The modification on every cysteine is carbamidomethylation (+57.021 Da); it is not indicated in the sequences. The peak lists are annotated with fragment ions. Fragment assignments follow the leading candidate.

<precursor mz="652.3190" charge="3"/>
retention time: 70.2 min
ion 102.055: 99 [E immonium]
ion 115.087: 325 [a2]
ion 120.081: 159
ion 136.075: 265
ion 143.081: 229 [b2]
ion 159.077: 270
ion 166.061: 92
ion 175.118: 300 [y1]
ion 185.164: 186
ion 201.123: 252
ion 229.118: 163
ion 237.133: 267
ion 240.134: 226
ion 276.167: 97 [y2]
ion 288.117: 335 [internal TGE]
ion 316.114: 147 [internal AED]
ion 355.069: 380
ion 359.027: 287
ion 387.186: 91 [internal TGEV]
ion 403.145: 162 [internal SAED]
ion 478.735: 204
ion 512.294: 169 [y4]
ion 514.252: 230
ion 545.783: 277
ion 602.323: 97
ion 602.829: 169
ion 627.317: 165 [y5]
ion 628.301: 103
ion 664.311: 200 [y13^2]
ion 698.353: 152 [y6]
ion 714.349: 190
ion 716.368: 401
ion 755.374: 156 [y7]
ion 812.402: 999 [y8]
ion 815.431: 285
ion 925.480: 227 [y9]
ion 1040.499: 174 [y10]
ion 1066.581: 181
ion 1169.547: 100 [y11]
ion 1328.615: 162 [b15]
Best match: AATGEVVSAEDLGGADVHTR (confidence 99%)
PTMs: none; Intensity explained: 48%; Backbone bonds with an ion: 12 of 19; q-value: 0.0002; Neutral mass: 1953.935 Da; Order not shown by the fragments: T3-V7, S8-A9, V17-H18

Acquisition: The proteins had been digested by trypsin. The spectra come from Q Exactive HF, and fragmentation was by HCD.